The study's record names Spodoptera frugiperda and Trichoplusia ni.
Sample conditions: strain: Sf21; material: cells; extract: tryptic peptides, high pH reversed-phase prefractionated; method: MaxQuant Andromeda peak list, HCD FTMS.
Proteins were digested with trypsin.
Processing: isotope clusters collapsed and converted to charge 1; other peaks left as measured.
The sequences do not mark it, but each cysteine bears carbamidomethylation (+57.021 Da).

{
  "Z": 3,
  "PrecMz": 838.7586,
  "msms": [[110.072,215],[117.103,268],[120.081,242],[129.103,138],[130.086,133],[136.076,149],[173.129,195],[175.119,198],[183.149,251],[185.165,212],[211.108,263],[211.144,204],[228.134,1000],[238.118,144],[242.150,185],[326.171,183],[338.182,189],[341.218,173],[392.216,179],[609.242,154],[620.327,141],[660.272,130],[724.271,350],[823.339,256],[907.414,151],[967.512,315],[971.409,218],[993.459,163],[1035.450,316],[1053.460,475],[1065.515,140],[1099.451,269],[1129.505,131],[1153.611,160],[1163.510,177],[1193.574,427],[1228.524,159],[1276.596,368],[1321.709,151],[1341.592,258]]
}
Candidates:
* TVHIFHNSEQPASVFSILDTGSK - 90%
Theoretical neutral mass: 2513.2551 Da
Mass error: -0.4 ppm
Matched intensity: 28%
Order not fixed by the main ion series: T1-H3, I4-E9, P11-A12, S13-V14, F15-I17, L18-D19, T20-K23
Peak labels: 110.072: imm H, 120.081: imm F, 129.103: y1-H2O, 130.086: y1-NH3, 173.129: a2, 338.182: b3, 392.216: y4, 620.327: y6, 967.512: y9, 1065.515: b9, 1153.611: y11, 1193.574: b10, 1321.709: y13